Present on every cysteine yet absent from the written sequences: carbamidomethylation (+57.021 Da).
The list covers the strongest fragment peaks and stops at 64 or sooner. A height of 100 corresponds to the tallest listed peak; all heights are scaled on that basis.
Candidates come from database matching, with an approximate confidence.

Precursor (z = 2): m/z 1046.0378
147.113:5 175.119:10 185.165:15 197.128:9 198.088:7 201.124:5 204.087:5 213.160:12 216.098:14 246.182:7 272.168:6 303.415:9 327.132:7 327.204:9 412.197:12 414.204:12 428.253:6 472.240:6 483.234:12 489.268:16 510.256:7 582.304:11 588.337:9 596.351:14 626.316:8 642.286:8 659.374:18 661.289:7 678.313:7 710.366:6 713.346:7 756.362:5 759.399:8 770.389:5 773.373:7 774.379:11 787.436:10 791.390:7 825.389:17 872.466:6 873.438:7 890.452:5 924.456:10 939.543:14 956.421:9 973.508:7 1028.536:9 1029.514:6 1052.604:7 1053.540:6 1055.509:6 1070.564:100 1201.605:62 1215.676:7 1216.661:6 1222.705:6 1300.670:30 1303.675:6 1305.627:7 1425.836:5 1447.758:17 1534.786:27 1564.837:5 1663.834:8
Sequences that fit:
1) IVNTESFVMPWQAVQDVK - 99%
PTMs: none
Theoretical neutral mass: 2090.0507 Da
Precursor mass error: +5.0 ppm
Matched intensity: 66%
Species: Homo sapiens
Fragment matches:
- y1 +K, 147.113
- y2 +V, 246.182
- y4 +QD, 489.268
- y5 +V, 588.337
- y6 +A, 659.374
- y7 +Q, 787.436
- y8 +W, 973.508
- y9 +P, 1070.564
- y10 +M, 1201.605
- y11 +V, 1300.670
- y12 +F, 1447.758
- y13 +S, 1534.786
- y14 +E, 1663.834
- b2 +IV, 213.160
- b3 +N, 327.204
- b4 +T, 428.253
- b7 +ESF, 791.390
- b8 +V, 890.452
- y4-NH3, 472.240
- y9-NH3, 1053.540
- b6-H2O, 626.316
- b7-H2O, 773.373
- b7-NH3, 774.379
- b8-H2O, 872.466
- b8-NH3, 873.438
- a2, 185.165
- int NT-H2O, 198.088
- int NT, 216.098
- int PWQ, 412.197
- int PWQA, 483.234
- int PWQAV, 582.304
- int PWQAVQ, 710.366

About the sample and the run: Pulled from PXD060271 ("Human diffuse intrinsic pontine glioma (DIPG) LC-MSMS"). Derived from Homo sapiens. The study examines how H3.3K27M oncohistones drive CREB5/ID1 expression to sustain stem-like states in diffuse intrinsic pontine glioma (DIPG) cells, and how CREB5 works with the chromatin remodeler BRG1. This dataset is an anti-Flag immunoprecipitation mass spectrometry experiment in DIPG cells, comparing a Flag-tagged bait with an empty vector control. Sample details: material: cells; extract: anti-Flag immunoprecipitation. The protease here was trypsin. Instrument: Q Exactive HF, HCD.